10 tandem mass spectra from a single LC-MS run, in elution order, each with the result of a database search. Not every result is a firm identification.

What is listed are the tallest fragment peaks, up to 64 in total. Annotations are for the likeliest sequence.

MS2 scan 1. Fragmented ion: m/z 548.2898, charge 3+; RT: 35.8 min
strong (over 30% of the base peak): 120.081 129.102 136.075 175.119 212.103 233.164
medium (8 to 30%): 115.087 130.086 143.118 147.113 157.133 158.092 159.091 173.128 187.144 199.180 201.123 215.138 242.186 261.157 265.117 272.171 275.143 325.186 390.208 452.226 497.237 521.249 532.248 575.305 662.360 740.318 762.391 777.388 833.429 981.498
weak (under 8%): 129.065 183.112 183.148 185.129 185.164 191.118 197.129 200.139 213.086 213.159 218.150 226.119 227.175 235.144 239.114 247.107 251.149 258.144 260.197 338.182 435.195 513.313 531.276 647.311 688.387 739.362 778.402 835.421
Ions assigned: {"immonium Y": 136.08, "y(1)-NH3": 158.09, "y(1)": 175.12, "b(2)": 242.19, "y(4)++": 275.14, "internal PNL": 325.19, "y(2)": 338.18, "y(3)-NH3": 435.20, "y(3)": 452.23, "internal PNLGN[Deamidated]": 497.24, "y(4)-NH3": 532.25, "y(5)": 662.36, "y(6)": 777.39, "b(8)-NH3": 778.40, "b(10)": 981.50}
Top candidate: LKPNLGN[Deamidated]GADLPNYR (medium); LKPN[Deamidated]LGNGADLPNYR (very low)
The peaks do not settle the modification site.
Source protein: Nuclear migration protein nudC (NUDC, Q9Y266); Location: 159-173

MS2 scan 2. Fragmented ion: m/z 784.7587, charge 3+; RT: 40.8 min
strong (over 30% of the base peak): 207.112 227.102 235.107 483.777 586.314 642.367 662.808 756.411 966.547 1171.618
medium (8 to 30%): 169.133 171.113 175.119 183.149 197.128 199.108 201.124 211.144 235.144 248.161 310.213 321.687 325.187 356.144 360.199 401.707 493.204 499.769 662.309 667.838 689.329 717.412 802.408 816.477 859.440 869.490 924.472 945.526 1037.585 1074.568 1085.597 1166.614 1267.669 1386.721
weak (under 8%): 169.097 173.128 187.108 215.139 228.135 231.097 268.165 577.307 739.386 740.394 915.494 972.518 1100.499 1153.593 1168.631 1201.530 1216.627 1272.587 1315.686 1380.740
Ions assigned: {"b(2)": 171.11, "y(1)": 175.12, "b(3)": 268.17, "internal PVL": 310.21, "y(5)++": 321.69, "internal PLN": 325.19, "internal PEE": 356.14, "y(3)": 360.20, "y(8)++": 483.78, "internal PEEH": 493.20, "y(5)": 642.37, "internal PEEHPV": 689.33, "y(6)-NH3": 739.39, "y(6)": 756.41, "y(7)": 869.49, "y(8)": 966.55, "b(9)": 972.52, "y(9)": 1037.59, "b(10)": 1085.60, "b(11)-H2O": 1168.63, "y(11)": 1267.67, "b(12)": 1315.69, "b(13)": 1386.72}
Top candidate: VAPEEHPVLLTEAPLNPK[Carbamidomethyl]ANR (medium)

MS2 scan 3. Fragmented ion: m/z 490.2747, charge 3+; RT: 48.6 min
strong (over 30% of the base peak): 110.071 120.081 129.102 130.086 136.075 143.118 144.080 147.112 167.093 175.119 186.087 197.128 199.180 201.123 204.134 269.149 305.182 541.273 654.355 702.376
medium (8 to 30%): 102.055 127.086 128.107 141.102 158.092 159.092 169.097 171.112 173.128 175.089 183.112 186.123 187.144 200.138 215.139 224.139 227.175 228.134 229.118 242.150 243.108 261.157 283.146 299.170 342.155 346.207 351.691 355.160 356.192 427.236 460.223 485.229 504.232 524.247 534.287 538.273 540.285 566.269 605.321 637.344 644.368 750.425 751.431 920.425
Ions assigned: {"y(1)-H2O": 129.10, "y(1)-NH3": 130.09, "y(1)": 147.11, "a(2)": 158.09, "b(2)": 186.09, "y(2)-H2O": 200.14, "y(2)-NH3": 201.12, "b(3)": 299.17, "y(4)": 346.21, "y(8)++": 351.69, "internal LQN": 356.19, "b(5)-NH3": 524.25, "y(6)": 534.29, "b(5)": 541.27, "y(7)": 605.32, "b(6)": 654.36, "y(8)": 702.38}
Top candidate: [Carbamidomethyl]-GALQNIIPASTGAAK (medium)

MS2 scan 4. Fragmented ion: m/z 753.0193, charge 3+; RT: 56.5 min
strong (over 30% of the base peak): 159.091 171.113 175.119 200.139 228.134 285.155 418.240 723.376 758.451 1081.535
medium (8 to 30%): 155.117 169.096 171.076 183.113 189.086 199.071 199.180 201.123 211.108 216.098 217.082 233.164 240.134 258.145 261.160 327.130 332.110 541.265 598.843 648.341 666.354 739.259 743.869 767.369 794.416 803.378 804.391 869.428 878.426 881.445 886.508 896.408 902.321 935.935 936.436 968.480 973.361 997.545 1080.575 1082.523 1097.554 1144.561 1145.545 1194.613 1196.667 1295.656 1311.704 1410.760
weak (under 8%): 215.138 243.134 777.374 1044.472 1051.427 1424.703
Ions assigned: {"b(2)": 171.11, "y(1)": 175.12, "b(3)-H2O": 240.13, "b(3)": 258.15, "internal SED": 332.11, "y(4)": 418.24, "y(9)++": 541.27, "y(7)": 767.37, "y(13)++": 777.37, "y(15)++": 878.43, "y(8)": 896.41, "y(16)++": 935.94, "y(16)++ isotope": 936.44, "y(9)": 1081.54, "y(10)": 1194.61, "y(11)": 1295.66, "y(12)": 1424.70}
Top candidate: GLSEDTTEETLK[Carbamidomethyl]ESFDGSVR (medium)

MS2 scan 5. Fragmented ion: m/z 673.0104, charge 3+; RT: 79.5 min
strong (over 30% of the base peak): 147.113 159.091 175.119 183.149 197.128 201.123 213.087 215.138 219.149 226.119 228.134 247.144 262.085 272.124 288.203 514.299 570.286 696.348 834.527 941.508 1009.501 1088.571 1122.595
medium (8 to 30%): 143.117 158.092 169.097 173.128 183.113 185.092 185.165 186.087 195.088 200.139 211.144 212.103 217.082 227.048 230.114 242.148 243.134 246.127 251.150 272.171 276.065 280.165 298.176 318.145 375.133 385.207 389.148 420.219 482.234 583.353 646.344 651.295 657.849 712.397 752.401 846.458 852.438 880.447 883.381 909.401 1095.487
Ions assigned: {"y(1)": 147.11, "immonium W": 159.09, "b(2)": 272.12, "b(3)": 385.21, "y(8)-NH3++": 482.23, "b(5)": 570.29, "y(7)": 852.44}
Top candidate: [Carbamidomethyl]-VDINAPDVGVQGPDWHLK (low)

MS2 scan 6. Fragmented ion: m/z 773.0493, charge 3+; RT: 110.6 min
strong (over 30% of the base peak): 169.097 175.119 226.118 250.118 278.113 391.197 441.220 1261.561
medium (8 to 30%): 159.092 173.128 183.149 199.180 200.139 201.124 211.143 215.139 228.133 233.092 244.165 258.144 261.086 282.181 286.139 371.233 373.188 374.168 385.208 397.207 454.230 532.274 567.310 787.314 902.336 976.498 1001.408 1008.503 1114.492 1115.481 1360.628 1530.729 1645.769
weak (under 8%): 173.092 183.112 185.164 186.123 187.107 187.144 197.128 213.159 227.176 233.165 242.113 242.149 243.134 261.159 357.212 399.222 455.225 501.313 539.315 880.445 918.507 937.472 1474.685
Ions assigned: {"internal PA": 169.10, "y(1)": 175.12, "internal LP-CO": 183.15, "internal IV-CO": 185.16, "internal LP": 211.14, "internal IV": 213.16, "internal FL-CO": 233.17, "a(2)": 250.12, "b(2)-NH3": 261.09, "internal FL": 261.16, "b(2)": 278.11, "internal LPA": 282.18, "internal IN[Deamidated]G": 286.14, "b(3)-H2O": 373.19, "b(3)-NH3": 374.17, "internal N[Deamidated]GIV": 385.21, "b(3)": 391.20, "internal PAIN[Deamidated]": 397.21, "internal IN[Deamidated]GI": 399.22, "y(3)": 441.22, "internal PAIN[Deamidated]G": 454.23, "internal PAIN[Deamidated]GI": 567.31, "y(6)": 787.31, "y(7)": 902.34, "y(8)": 1001.41, "y(9)": 1114.49, "y(10)": 1261.56, "y(11)": 1360.63, "y(13)": 1530.73, "y(14)": 1645.77}
Top candidate: NYLPAIN[Deamidated]GIVFLVDC[Carbamidomethyl]ADHER (fairly high)
Elemental formula: C103H157N27O32S; Matched intensity: 68%; Source protein: Small COPII coat GTPase SAR1B (SAR1B, Q9Y6B6); Location: 88-107

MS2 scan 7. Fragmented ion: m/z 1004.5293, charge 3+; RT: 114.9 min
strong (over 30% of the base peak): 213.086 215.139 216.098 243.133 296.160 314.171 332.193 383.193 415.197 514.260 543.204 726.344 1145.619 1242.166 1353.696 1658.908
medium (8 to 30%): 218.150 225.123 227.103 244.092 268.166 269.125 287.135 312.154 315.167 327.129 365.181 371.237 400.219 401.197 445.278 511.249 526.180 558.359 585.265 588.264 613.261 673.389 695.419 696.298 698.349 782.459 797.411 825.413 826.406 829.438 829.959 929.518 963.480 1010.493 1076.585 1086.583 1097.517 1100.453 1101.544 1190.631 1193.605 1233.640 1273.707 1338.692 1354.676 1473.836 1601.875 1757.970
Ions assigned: {"internal PD": 213.09, "a(2)": 215.14, "internal SQ": 216.10, "y(2)": 218.15, "b(2)-H2O": 225.12, "internal PE": 227.10, "b(2)": 243.13, "internal ASQ-H2O": 269.13, "internal ASQ": 287.14, "b(3)-H2O": 296.16, "internal PDV": 312.15, "b(3)": 314.17, "y(3)-NH3": 315.17, "y(3)": 332.19, "b(4)-H2O": 383.19, "internal LASQ": 400.22, "b(4)": 401.20, "internal D[Dehydrated]GFL": 415.20, "y(4)": 445.28, "b(5)-H2O": 511.25, "y(5)": 558.36, "internal PEFVD": 588.26, "internal PDVD[Dehydrated]GF": 613.26, "y(6)": 673.39, "y(16)++": 829.96, "y(21)++": 1086.58, "y(10)": 1145.62, "y(24)-NH3++": 1233.64, "y(24)++": 1242.17, "y(11)": 1273.71, "y(13)": 1473.84, "y(15)": 1601.88, "y(16)": 1658.91, "y(17)": 1757.97}
Top candidate: ELASQPDVD[Dehydrated]GFLVGGASLKPEFVDIINAK (medium); ELASQPD[Dehydrated]VDGFLVGGASLKPEFVDIINAK (very low)
The peaks do not settle the modification site.
Source protein: Triosephosphate isomerase (TPI1, P60174); Location: 220-248

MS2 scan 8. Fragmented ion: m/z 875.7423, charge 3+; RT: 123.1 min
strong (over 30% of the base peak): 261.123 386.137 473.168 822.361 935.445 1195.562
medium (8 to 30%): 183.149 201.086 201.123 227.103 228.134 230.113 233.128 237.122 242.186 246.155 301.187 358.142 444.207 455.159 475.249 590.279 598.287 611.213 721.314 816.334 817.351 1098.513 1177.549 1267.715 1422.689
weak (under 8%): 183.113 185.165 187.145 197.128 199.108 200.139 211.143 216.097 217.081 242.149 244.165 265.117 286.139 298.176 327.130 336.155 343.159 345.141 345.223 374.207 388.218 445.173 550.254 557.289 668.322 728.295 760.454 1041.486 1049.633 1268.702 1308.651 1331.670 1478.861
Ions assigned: {"internal LS-H2O": 183.11, "internal LP-CO": 183.15, "internal VQ-CO": 200.14, "internal LS": 201.12, "internal LP": 211.14, "internal TD": 217.08, "internal VQ": 228.13, "internal QT": 230.11, "internal PY-CO": 233.13, "y(2)": 244.17, "internal PY": 261.12, "y(3)": 301.19, "internal QTD-H2O": 327.13, "internal DIN": 343.16, "internal QTD": 345.14, "a(3)": 358.14, "internal LPY": 374.21, "b(3)": 386.14, "y(4)": 388.22, "internal VQTD": 444.21, "a(4)": 445.17, "b(4)-H2O": 455.16, "b(4)": 473.17, "y(5)": 475.25, "y(6)": 590.28, "y(11)++": 598.29, "y(7)": 721.31, "b(7)-H2O": 728.30, "y(8)": 822.36, "y(9)": 935.45, "y(10)": 1098.51, "y(11)-H2O": 1177.55, "y(11)": 1195.56, "y(12)": 1308.65, "y(13)": 1422.69}
Top candidate: C[Pyro-carbamidomethyl]ELSSSVQTDINLPYLTMDSSGPK (medium)

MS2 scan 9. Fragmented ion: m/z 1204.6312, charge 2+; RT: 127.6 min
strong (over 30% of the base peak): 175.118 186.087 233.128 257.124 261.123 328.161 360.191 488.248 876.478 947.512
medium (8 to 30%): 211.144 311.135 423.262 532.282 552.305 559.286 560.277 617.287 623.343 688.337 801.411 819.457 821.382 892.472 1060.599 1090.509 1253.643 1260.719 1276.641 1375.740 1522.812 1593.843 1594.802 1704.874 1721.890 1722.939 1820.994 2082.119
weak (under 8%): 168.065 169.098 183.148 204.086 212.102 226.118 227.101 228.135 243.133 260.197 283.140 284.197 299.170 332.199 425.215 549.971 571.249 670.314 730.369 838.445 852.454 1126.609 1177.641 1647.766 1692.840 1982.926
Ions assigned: {"internal AP": 169.10, "b(2)": 186.09, "internal AGP": 226.12, "internal VQ": 228.14, "internal PY-CO": 233.13, "b(3)": 257.12, "y(2)": 260.20, "internal PY": 261.12, "internal VQA": 299.17, "b(4)": 328.16, "internal PYV": 360.19, "y(3)": 423.26, "b(5)": 425.22, "internal PYVQ": 488.25, "y(4)": 552.31, "internal PYVQA": 559.29, "y(5)": 623.34, "y(7)": 819.46, "y(16)-H2O++": 852.45, "y(8)": 876.48, "y(9)": 947.51, "y(10)": 1060.60, "y(12)": 1260.72, "y(13)": 1375.74, "y(14)": 1522.81, "y(15)": 1593.84, "y(16)-NH3": 1704.87, "y(16)": 1721.89, "y(17)": 1820.99}
Top candidate: [Carbamidomethyl]-AGAAPYVQAFDSLLAGPVAEYLK (medium)

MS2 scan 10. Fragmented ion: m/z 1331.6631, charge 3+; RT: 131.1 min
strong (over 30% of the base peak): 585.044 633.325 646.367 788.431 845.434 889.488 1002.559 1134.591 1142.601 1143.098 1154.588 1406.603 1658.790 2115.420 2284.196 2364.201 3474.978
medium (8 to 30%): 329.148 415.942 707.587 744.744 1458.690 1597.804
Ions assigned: {"y(7)": 788.43, "y(15)++": 845.43, "y(8)": 889.49, "y(9)": 1002.56, "y(20)-NH3++": 1134.59, "y(20)++": 1143.10, "y(25)++": 1458.69}
Top candidate: ESTLEAIGYIC[Carbamidomethyl]QDIDPEQLQDKSN[Deamidated]EILTAIIQGMR (very low); ESTLEAIGYIC[Carbamidomethyl]QDIDPEQLQDKSNEILTAIIQGMR selected as M+1 (very low)
Deamidation and a 13C precursor both add about 1 Da.

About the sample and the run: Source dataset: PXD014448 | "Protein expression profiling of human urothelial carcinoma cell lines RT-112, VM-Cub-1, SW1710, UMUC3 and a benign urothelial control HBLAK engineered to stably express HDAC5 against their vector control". The biological material was derived from Homo sapiens. Cells lysed in urea/thiourea/CHAPS buffer, proteins stacked in acrylamide gel, in-gel trypsin digestion; label-free LC-MS on Ultimate 3000 RSLC with 2 h gradient and Q Exactive Plus, data-dependent top10; MaxQuant LFQ. Sample details: strain: UM-UC-3; material: cultured cells; genotype: HDAC5 overexpression (lentiviral); health: urothelial carcinoma; medium: DMEM GlutaMAX with 10% fetal calf serum. For digestion, trypsin was used. Fragmented using HCD.